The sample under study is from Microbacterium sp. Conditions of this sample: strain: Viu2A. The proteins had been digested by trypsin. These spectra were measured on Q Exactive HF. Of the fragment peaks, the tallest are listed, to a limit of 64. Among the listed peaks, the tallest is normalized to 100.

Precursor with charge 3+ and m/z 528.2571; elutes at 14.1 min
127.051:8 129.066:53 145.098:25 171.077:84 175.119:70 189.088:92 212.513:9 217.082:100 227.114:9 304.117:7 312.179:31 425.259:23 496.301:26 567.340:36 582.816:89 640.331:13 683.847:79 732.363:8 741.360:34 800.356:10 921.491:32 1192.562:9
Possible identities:
- TDSDSRPAGEAAIHR [near certain]
Formula: C63H103N23O25 | Calculated monoisotopic mass: 1581.7495 Da | Share of listed intensity explained: 81% | Bonds covered: 10 of 14
Annotated peaks: 217.082 b2+; 189.088 a2+; 582.816 y11++; 683.847 y13++; 175.119 y1+; 129.066 int. AG; 567.340 y5+; 741.360 y14++; 921.491 y9+; 312.179 y2+; 496.301 y4+; 425.259 y3+; 640.331 y12++; 304.117 b3+